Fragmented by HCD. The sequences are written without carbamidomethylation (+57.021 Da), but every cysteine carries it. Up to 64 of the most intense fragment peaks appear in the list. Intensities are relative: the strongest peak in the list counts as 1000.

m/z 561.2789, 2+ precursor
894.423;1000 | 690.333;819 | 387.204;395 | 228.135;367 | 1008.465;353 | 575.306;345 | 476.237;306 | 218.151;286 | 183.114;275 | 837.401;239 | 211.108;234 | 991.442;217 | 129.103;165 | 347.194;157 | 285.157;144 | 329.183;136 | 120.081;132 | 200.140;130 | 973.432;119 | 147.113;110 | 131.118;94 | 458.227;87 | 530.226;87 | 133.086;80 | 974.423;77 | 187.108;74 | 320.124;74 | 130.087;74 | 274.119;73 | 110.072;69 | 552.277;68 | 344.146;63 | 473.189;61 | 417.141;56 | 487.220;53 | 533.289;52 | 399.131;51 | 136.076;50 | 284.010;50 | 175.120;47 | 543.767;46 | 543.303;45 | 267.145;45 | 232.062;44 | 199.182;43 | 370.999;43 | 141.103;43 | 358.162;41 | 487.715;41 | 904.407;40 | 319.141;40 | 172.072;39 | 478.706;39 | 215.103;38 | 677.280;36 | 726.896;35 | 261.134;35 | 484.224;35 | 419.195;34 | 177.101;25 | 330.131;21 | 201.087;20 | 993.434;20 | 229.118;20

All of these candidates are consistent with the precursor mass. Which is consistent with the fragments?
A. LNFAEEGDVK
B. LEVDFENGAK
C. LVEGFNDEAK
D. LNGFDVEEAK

Option: D; peptide: LNGFDVEEAK. Compare the matched b and y ions: 4 for A, 4 for B, 5 for C and 12 for D.

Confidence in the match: 0.99
Fragment ions:
m/z 120.08: immonium F
m/z 129.10: y1-H2O
m/z 130.09: y1-NH3
m/z 147.11: y1
m/z 172.07: int(NG)
m/z 187.11: int(DV-CO)
m/z 200.14: a2
m/z 201.09: int(EA)
m/z 211.11: b2-NH3
m/z 215.10: int(DV)
m/z 218.15: y2
m/z 228.14: b2
m/z 229.12: int(VE)
m/z 267.15: b3-H2O
m/z 285.16: b3
m/z 319.14: int(NGF)
m/z 320.12: int(GFD)
m/z 329.18: y3-H2O
m/z 330.13: int(EEA)
m/z 344.15: int(DVE)
m/z 347.19: y3
m/z 358.16: int(VEE)
m/z 419.20: int(GFDV)
m/z 458.23: y4-H2O
m/z 473.19: int(DVEE)
m/z 476.24: y4
m/z 530.23: b5-NH3
m/z 552.28: precursor-H2O^2
m/z 575.31: y5
m/z 690.33: y6
m/z 837.40: y7
m/z 894.42: y8
m/z 904.41: b8
m/z 991.44: y9-NH3
m/z 1008.47: y9